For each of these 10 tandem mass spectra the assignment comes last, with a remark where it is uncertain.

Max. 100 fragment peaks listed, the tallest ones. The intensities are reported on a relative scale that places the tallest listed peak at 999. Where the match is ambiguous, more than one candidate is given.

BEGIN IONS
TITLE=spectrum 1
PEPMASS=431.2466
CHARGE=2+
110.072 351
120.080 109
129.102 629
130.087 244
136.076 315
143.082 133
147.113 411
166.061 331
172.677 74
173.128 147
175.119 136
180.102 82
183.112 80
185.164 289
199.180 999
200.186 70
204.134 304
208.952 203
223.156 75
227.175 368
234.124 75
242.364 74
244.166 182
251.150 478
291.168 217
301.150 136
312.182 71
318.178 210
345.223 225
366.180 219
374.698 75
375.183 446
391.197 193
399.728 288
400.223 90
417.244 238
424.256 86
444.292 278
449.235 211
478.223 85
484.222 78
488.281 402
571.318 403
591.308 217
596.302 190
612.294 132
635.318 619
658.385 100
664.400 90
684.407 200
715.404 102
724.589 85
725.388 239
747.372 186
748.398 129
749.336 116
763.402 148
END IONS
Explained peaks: 147.113 (y(1)), 204.134 (y(2)), 318.178 (y(3)), 417.244 (y(4)), 488.281 (y(5)), 635.318 (y(6)), 748.398 (y(7)), 374.698 (y(7)^2+), 227.175 (b(2)), 129.102 (y(1)-H2O), 130.087 (y(1)-NH3), 301.150 (y(3)-NH3), 400.223 (y(4)-NH3), 571.318 (y(6)-CH4SO), 684.407 (y(7)-CH4SO), 199.180 (a(2)), 200.186 (a(2) isotope)
Potential peptides: {"ILM(ox)AVNGK": 0.99}
Mass error: -0.4 ppm; Explained intensity: 44%; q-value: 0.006; Source protein: Membrane-associated progesterone receptor component 1 (pgrmc1, Q5U3G0); Organism: Danio rerio

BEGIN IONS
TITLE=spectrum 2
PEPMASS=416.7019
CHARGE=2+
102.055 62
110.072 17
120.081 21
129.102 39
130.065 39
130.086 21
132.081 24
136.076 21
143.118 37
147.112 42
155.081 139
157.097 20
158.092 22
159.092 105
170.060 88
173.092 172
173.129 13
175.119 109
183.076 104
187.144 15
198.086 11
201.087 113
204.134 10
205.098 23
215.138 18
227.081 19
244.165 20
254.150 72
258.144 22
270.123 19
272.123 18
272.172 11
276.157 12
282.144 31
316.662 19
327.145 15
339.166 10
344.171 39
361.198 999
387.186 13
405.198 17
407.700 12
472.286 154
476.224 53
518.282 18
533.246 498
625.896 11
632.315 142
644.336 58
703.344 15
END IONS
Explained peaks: 175.119 (y(1)), 361.198 (y(2)), 476.224 (y(3)), 533.246 (y(4)), 632.315 (y(5)), 316.662 (y(5)^2+), 201.087 (b(2)), 158.092 (y(1)-NH3), 344.171 (y(2)-NH3), 183.076 (b(2)-H2O), 282.144 (b(3)-H2O), 339.166 (b(4)-H2O), 102.055 (a(1)), 173.092 (a(2)), 129.102 (internal-VG-CO), 157.097 (internal-VG), 272.123 (internal-VGD), 159.092 (imm W)
Potential peptides: {"EAVGDWR": 0.98}
Mass error: +2.1 ppm; Explained intensity: 71%; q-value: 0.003

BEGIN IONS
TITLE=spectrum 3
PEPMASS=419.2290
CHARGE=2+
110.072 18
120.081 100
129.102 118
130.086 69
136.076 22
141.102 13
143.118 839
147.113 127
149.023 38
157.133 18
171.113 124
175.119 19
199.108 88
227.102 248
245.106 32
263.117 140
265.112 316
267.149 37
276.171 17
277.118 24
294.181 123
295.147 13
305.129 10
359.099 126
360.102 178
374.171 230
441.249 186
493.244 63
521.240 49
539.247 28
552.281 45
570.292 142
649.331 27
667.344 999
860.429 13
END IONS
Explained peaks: 147.113 (y(1)), 294.181 (y(2)), 441.249 (y(3)), 570.292 (y(4)), 667.344 (y(5)), 171.113 (b(2)), 129.102 (y(1)-H2O), 130.086 (y(1)-NH3), 276.171 (y(2)-H2O), 552.281 (y(4)-H2O), 649.331 (y(5)-H2O), 143.118 (a(2)), 199.108 (internal-PE-CO), 227.102 (internal-PE), 277.118 (internal-EF), 374.171 (internal-PEF), 521.240 (internal-PEFF), 120.081 (imm F)
Potential peptides: {"GLPEFFK": 0.90}
Mass error: +0.2 ppm; Explained intensity: 77%; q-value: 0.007; Source protein: glutathione transferase (gstt1a, E7EZ94); Organism: Danio rerio

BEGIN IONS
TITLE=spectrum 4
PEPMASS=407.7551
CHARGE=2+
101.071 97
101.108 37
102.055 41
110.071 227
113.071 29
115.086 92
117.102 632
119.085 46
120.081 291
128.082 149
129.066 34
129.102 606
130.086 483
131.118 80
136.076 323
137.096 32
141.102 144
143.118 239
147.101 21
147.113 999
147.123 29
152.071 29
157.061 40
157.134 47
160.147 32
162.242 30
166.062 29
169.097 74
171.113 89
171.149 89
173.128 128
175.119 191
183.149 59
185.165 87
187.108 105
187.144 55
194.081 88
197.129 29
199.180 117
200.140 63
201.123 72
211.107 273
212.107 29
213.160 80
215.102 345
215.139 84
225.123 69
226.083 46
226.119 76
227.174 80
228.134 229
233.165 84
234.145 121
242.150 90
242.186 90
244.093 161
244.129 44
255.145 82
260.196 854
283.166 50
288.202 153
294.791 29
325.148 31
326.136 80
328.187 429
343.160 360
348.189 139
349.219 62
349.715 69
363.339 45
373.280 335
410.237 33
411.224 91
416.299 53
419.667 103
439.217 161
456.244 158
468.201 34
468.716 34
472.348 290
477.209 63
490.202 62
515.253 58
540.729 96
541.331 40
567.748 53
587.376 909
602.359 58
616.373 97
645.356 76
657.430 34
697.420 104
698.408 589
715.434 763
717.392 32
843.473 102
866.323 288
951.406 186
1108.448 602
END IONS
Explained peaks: 147.113 (y(1)), 260.196 (y(2)), 373.280 (y(3)), 472.348 (y(4)), 587.376 (y(5)), 715.434 (y(6)), 228.134 (b(2)), 343.160 (b(3)), 129.102 (y(1)-H2O), 130.086 (y(1)-NH3), 242.186 (y(2)-H2O), 697.420 (y(6)-H2O), 698.408 (y(6)-NH3), 349.219 (y(6)-H2O^2+), 211.107 (b(2)-NH3), 325.148 (b(3)-H2O), 326.136 (b(3)-NH3), 200.140 (a(2)), 185.165 (internal-VL-CO), 187.108 (internal-DV-CO), 199.180 (internal-LL-CO), 213.160 (internal-VL), 215.102 (internal-DV), 227.174 (internal-LL), 244.093 (internal-QD), 328.187 (internal-DVL), 456.244 (internal-QDVL), 101.071 (imm Q), 101.108 (imm K)
Potential peptides: {"VQDVLLK": 0.95}
Mass error: -0.4 ppm; Explained intensity: 56%; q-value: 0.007; Source protein: Hypoxia up-regulated protein 1 (hyou1, Q7ZUW2); Organism: Danio rerio

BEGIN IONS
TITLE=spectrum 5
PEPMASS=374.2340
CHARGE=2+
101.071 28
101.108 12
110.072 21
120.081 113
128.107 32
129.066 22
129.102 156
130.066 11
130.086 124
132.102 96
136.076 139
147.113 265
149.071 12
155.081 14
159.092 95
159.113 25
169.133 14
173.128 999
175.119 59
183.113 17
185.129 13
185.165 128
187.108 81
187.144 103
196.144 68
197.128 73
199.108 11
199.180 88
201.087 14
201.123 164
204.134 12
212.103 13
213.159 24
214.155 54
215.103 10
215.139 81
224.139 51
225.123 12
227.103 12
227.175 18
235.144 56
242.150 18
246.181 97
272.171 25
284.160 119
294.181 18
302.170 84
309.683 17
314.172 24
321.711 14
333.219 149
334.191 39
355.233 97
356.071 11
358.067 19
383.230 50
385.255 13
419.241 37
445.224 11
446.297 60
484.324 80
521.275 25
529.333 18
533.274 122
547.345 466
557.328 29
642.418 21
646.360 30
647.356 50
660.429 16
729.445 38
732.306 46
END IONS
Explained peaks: 147.113 (y(1)), 246.181 (y(2)), 446.297 (y(4)), 547.345 (y(5)), 660.429 (y(6)), 201.123 (b(2)), 302.170 (b(3)), 129.102 (y(1)-H2O), 130.086 (y(1)-NH3), 215.139 (y(4)-NH3^2+), 529.333 (y(5)-H2O), 642.418 (y(6)-H2O), 321.711 (y(6)-H2O^2+), 183.113 (b(2)-H2O), 284.160 (b(3)-H2O), 173.128 (a(2)), 159.113 (internal-SV-CO), 187.108 (internal-SV), 101.108 (imm K)
Potential peptides: {"SLTLSVK": 0.55, "SITLSVK": 0.40}
The sequence fits with Ile and with Leu.

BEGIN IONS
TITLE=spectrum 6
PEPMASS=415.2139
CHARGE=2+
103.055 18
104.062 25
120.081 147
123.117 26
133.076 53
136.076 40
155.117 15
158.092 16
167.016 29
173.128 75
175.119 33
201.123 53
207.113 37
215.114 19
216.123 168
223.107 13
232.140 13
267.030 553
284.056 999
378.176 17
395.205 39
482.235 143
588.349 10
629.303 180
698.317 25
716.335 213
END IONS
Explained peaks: 175.119 (y(1)), 232.140 (y(2)), 395.205 (y(3)), 482.235 (y(4)), 629.303 (y(5)), 716.335 (y(6)), 201.123 (b(2)), 158.092 (y(1)-NH3), 215.114 (y(2)-NH3), 378.176 (y(3)-NH3), 173.128 (a(2)), 120.081 (imm F), 136.076 (imm Y)
Potential peptides: {"LSFSYGR": 0.98}
Mass error: +0.3 ppm; Explained intensity: 33%; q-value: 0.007; Source protein: Fructose-bisphosphate aldolase B (aldob, Q8JH71); Organism: Danio rerio

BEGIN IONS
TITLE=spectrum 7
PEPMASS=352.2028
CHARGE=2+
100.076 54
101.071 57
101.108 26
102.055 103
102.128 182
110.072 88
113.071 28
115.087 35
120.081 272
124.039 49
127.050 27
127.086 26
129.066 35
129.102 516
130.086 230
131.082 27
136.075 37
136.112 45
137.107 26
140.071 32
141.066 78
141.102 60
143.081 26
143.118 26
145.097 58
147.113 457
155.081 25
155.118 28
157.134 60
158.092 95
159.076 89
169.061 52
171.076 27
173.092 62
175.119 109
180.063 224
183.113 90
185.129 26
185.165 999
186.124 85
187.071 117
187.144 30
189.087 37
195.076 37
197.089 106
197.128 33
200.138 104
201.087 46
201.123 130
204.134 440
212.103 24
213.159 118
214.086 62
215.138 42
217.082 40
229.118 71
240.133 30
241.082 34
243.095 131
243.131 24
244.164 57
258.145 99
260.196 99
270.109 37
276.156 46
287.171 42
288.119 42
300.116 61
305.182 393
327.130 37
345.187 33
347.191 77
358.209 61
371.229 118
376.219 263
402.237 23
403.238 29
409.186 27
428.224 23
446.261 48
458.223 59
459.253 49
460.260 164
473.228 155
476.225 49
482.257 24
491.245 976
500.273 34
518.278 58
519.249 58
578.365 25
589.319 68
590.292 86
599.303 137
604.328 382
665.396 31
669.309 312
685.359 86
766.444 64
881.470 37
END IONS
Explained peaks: 147.113 (y(1)), 204.134 (y(2)), 305.182 (y(3)), 376.219 (y(4)), 491.245 (y(5)), 604.328 (y(6)), 213.159 (b(2)), 500.273 (b(5)), 129.102 (y(1)-H2O), 130.086 (y(1)-NH3), 186.124 (y(2)-H2O), 287.171 (y(3)-H2O), 358.209 (y(4)-H2O), 482.257 (b(5)-H2O), 185.165 (a(2)), 131.082 (internal-TG-CO), 141.066 (internal-TG-H2O), 145.097 (internal-AT-CO), 155.081 (internal-AT-H2O), 159.076 (internal-TG), 173.092 (internal-AT), 187.071 (internal-DA), 201.123 (internal-ID-CO), 229.118 (internal-ID), 270.109 (internal-DAT-H2O), 288.119 (internal-DAT), 101.108 (imm K)
Potential peptides: {"VIDATGK": 0.95}
Mass error: -0.2 ppm; Explained intensity: 54%; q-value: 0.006

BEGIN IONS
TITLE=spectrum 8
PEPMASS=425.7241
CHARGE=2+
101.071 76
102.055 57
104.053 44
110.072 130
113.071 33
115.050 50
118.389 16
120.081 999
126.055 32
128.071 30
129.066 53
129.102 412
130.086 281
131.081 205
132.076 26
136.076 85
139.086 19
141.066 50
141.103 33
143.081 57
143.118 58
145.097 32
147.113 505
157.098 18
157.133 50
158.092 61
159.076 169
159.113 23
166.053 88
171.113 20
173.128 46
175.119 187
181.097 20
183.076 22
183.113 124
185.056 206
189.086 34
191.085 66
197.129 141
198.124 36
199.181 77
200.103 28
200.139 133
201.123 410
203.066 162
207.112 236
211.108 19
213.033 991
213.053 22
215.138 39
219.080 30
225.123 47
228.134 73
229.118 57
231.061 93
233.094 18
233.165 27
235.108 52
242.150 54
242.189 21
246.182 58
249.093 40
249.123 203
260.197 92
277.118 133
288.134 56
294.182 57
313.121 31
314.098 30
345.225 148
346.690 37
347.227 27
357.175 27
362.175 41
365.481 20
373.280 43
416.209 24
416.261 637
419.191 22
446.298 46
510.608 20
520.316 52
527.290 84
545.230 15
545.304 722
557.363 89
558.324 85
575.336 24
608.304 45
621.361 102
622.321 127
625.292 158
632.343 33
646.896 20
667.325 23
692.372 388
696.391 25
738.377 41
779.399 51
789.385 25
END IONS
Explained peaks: 175.119 (y(1)), 345.225 (y(3)), 416.261 (y(4)), 545.304 (y(5)), 692.372 (y(6)), 346.690 (y(6)^2+), 779.399 (y(7)), 159.076 (b(2)), 158.092 (y(1)-NH3), 527.290 (y(5)-H2O), 141.066 (b(2)-H2O), 288.134 (b(3)-H2O), 131.081 (a(2)), 242.150 (internal-AAV), 419.191 (internal-FEAA), 102.055 (imm E), 120.081 (imm F)
Potential peptides: {"ASFEAAVR": 0.95}
Mass error: -1.0 ppm; Explained intensity: 35%; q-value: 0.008; Source protein: Collagen alpha-6(VI) chain (col6a4a, A0AB32TBZ3); Organism: Danio rerio

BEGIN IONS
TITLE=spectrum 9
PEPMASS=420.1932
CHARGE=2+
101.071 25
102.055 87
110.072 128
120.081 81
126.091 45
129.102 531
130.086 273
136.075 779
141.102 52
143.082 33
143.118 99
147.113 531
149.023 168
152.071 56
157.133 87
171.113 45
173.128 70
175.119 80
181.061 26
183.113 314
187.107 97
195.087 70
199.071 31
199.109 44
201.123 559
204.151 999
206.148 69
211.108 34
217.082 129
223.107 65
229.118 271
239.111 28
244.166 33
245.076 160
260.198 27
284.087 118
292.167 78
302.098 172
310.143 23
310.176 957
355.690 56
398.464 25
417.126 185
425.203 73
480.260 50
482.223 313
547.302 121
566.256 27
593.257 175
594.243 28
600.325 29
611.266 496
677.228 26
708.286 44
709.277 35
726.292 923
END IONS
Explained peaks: 147.113 (y(1)), 310.176 (y(2)), 425.203 (y(3)), 482.223 (y(4)), 611.266 (y(5)), 726.292 (y(6)), 229.118 (b(2)), 129.102 (y(1)-H2O), 130.086 (y(1)-NH3), 292.167 (y(2)-H2O), 593.257 (y(5)-H2O), 594.243 (y(5)-NH3), 708.286 (y(6)-H2O), 211.108 (b(2)-H2O), 201.123 (a(2)), 217.082 (internal-DE-CO), 245.076 (internal-DE), 284.087 (internal-DEG-H2O), 302.098 (internal-DEG), 417.126 (internal-DEGD), 102.055 (imm E), 136.075 (imm Y)
Potential peptides: {"LDEGDYK": 0.98}
Mass error: +1.2 ppm; Explained intensity: 69%; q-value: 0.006; Source protein: Neural cell adhesion molecule 1a isoform X1 (ncam1a, A0AB32TEP5); Organism: Danio rerio

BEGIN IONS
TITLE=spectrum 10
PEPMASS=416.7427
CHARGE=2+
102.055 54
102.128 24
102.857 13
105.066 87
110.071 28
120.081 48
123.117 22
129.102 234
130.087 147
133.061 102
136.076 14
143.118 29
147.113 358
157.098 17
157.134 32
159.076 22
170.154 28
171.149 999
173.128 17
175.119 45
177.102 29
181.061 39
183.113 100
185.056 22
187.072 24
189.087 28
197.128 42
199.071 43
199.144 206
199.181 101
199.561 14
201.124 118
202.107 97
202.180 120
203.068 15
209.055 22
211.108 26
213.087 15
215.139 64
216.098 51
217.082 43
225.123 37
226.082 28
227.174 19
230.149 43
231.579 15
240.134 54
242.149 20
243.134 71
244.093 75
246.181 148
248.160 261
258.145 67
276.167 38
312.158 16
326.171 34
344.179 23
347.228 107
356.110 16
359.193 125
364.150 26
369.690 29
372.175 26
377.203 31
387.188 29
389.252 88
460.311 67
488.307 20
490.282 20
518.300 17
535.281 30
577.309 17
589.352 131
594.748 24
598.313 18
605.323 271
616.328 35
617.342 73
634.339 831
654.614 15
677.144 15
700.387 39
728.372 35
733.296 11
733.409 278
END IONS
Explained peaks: 147.113 (y(1)), 248.160 (y(2)), 377.203 (y(3)), 490.282 (y(4)), 634.339 (y(6)), 733.409 (y(7)), 199.144 (b(2)), 129.102 (y(1)-H2O), 130.087 (y(1)-NH3), 230.149 (y(2)-H2O), 359.193 (y(3)-H2O), 616.328 (y(6)-H2O), 171.149 (a(2)), 157.098 (internal-VG), 173.128 (internal-SL-CO), 183.113 (internal-SL-H2O), 201.124 (internal-SL), 215.139 (internal-LE-CO), 225.123 (internal-LE-H2O), 240.134 (internal-GSL-H2O), 243.134 (internal-LE), 258.145 (internal-GSL), 326.171 (internal-LET-H2O), 344.179 (internal-LET), 387.188 (internal-GSLE), 102.055 (imm E)
Potential peptides: {"VVGSLETK": 0.98}
Mass error: +0.8 ppm; Explained intensity: 62%; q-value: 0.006; Source protein: Non-selective voltage-gated ion channel VDAC2 (vdac2, Q8AWD0); Organism: Danio rerio

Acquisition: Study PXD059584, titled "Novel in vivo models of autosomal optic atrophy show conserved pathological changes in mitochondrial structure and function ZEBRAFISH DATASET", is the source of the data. organism=Danio rerio. The sample: material: larval heads. Proteolysis was carried out with trypsin. What were the spectra measured on? Q Exactive. Fragments with a clear isotope pattern were recalculated as singly charged ions.